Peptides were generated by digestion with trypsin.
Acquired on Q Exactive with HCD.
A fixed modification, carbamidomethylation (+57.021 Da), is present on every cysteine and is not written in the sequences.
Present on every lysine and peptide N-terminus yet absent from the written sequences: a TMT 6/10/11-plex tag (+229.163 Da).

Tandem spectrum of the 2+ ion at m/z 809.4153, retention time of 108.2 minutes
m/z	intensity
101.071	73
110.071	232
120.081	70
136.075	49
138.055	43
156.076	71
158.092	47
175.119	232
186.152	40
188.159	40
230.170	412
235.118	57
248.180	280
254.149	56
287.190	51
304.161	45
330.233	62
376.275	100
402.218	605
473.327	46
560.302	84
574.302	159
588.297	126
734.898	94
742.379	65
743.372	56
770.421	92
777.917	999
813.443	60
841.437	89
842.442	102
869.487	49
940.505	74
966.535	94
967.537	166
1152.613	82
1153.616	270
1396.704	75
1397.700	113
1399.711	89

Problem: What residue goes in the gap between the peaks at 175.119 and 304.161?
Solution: It works out to 129.042, which fits glutamate (E) (residue mass 129.043).

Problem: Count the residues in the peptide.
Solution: 12 residues in total.

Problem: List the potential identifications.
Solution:
  GDWPGVVLNM[+15.9949]ER - 0.99

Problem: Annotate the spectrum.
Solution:
158.09 → y1-NH3
175.12 → y1
230.17 → cleaved tag
254.15 → int. PGV
287.19 → b1
304.16 → y2
402.22 → b2
560.30 → a3
588.30 → b3
813.44 → a6
841.44 → b6
869.49 → y8-CH4SO
940.51 → b7
966.54 → y9-CH4SO
1152.61 → y10-CH4SO

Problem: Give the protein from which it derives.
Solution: Prolyl 3-hydroxylase 1 (P3h1, Q3V1T4), residues 50 to 61.

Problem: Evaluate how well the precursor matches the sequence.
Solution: The expected m/z is 809.4165, making the error -1.4 ppm.

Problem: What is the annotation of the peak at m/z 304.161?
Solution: Identity of m/z 304.161: y2 - the last 2 residues (ER), charge 1+.

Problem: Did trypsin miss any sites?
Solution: No missed sites.